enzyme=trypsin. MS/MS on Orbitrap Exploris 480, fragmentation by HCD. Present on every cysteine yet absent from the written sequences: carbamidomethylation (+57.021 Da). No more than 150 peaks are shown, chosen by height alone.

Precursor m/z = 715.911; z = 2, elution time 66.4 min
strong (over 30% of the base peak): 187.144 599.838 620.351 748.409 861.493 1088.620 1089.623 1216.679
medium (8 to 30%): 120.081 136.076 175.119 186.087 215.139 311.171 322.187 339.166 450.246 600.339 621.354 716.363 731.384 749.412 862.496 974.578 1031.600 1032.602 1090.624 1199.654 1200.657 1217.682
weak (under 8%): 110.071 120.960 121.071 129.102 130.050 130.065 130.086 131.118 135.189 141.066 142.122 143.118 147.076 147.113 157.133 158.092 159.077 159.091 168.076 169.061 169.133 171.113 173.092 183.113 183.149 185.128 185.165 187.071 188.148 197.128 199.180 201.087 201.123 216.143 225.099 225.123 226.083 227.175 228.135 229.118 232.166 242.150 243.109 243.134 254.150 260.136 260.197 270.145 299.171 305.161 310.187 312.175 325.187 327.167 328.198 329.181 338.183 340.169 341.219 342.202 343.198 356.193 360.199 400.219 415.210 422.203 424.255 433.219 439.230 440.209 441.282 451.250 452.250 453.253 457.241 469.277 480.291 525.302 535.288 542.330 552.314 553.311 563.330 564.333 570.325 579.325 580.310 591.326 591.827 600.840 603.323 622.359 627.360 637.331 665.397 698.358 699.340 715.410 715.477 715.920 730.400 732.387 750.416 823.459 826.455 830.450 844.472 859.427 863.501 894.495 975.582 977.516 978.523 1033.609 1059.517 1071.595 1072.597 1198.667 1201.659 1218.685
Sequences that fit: {"TIQGGLLQGIQFR": "confident"}
Modified residues: none
Calculated monoisotopic mass: 1429.8041 Da
Share of listed intensity explained: 74%
Bond coverage: 11 of 12
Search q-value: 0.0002
Precursor neutral mass: 1429.807 Da
Termini: one end was not made by the enzyme
Order not shown by the fragments: T1-I2
Ion assignments: y(1) 175.119 | y(2) 322.187 | y(3) 450.246 | y(4) 563.330 | y(5) 620.351 | y(6) 748.409 | y(7) 861.493 | y(8) 974.578 | y(9) 1031.600 | y(10) 1088.620 | y(11) 1216.679 | b(2) 215.139 | b(3) 343.198 | b(4) 400.219 | b(5) 457.241 | b(6) 570.325 | y(1)-NH3 158.092 | y(2)-NH3 305.161 | y(3)-NH3 433.219 | y(5)-NH3 603.323 | y(6)-NH3 731.384 | y(7)-NH3 844.472 | y(10)-NH3 1071.595 | y(11)-NH3 1199.654 | b(2)-H2O 197.128 | b(3)-H2O 325.187 | b(5)-H2O 439.230 | b(5)-NH3 440.209 | b(6)-H2O 552.314 | a(2) 187.144 | a(6) 542.330 | int. GL-CO 143.118 | int. GL 171.113 | int. QG 186.087 | int. LL-CO 199.180 | int. LL 227.175 | int. GGL 228.135 | int. IQ 242.150 | int. QGG 243.109 | int. IQG 299.171 | int. GGLL 341.219 | int. IQGG 356.193 | Imm-F 120.081 | a(2) iso1 188.148 | b(2) iso1 216.143 | y(3) iso1 451.250 | y(4) iso1 564.333 | y(5) iso1 621.354 | y(5) iso2 622.359 | y(6)-NH3 iso1 732.387 | y(6) iso1 749.412 | y(6) iso2 750.416 | y(7) iso1 862.496 | y(7) iso2 863.501 | y(8) iso1 975.582 | y(9) iso1 1032.602 | y(9) iso2 1033.609 | y(10)-NH3 iso1 1072.597 | y(10) iso1 1089.623 | y(10) iso2 1090.624 | y(11)-NH3 iso1 1200.657 | y(11)-NH3 iso2 1201.659 | y(11) iso1 1217.682 | y(11) iso2 1218.685